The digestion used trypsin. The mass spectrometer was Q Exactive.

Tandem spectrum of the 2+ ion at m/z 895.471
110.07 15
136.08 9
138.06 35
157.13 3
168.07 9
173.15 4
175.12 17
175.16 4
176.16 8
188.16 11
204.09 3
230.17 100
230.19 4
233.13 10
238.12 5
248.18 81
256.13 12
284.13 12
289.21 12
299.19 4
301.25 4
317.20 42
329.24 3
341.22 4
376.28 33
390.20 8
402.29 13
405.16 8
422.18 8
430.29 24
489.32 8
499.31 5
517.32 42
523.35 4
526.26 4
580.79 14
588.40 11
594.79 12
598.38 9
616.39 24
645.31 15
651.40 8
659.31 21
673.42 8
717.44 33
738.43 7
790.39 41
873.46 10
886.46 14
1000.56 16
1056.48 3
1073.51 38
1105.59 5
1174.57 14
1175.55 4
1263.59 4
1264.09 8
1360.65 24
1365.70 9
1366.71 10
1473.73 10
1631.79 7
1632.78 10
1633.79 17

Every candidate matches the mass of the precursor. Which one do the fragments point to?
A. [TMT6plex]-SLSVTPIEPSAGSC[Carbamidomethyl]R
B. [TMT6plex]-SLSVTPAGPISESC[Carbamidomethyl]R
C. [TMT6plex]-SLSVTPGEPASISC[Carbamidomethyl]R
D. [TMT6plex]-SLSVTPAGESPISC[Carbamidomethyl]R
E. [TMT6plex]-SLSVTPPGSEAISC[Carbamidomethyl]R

It's C: [TMT6plex]-SLSVTPGEPASISC[Carbamidomethyl]R.

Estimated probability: 99%
What each peak is:
- y(1), 175.12
- intact tag, 230.17
- int. TPG-H2O, 238.12
- int. TPG, 256.13
- int. PGE, 284.13
- a(1), 289.21
- b(1), 317.20
- a(2), 402.29
- y(3)-NH3, 405.16
- y(3), 422.18
- b(2), 430.29
- a(3), 489.32
- b(3)-H2O, 499.31
- b(3), 517.32
- a(4), 588.40
- b(4)-H2O, 598.38
- b(4), 616.39
- b(5), 717.44
- y(7), 790.39
- b(8), 1000.56
- y(10)-NH3, 1056.48
- y(10), 1073.51
- y(11), 1174.57
- y(13), 1360.65
- y(14), 1473.73